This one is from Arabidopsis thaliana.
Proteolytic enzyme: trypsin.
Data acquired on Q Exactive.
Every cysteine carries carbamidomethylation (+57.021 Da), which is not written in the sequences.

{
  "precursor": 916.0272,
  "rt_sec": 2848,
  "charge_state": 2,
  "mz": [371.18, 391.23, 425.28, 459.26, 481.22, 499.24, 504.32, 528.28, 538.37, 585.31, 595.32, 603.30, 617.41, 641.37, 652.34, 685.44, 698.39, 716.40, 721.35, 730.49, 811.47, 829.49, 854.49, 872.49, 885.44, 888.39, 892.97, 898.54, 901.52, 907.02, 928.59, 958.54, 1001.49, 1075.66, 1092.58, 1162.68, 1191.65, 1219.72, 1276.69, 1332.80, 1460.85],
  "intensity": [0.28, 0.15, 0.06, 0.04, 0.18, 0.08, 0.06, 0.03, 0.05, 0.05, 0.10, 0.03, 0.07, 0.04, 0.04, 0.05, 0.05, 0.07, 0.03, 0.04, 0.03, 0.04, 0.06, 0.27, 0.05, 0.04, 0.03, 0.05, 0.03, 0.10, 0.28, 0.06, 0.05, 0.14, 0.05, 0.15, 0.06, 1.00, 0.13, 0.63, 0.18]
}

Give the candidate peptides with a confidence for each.
QELQLGSFPTILLFPK - confident

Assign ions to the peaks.
1219.72  y11
1332.80  y12
928.59  y8
1460.85  y13
391.23  y3
1162.68  y10
1075.66  y9
907.02  precursor-H2O^2
595.32  b5-NH3
499.24  b4
617.41  y5
425.28  internal PTIL
504.32  y4
885.44  b8-H2O
652.34  b6-NH3
459.26  internal FPTI
730.49  y6

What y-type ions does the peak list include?
y3, y4, y5, y6, y8, y9, y10, y11, y12 and y13.

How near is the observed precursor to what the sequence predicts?
The error is +5.9 ppm relative to the theoretical m/z of 916.0218.

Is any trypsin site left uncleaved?
None were missed.

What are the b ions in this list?
b4.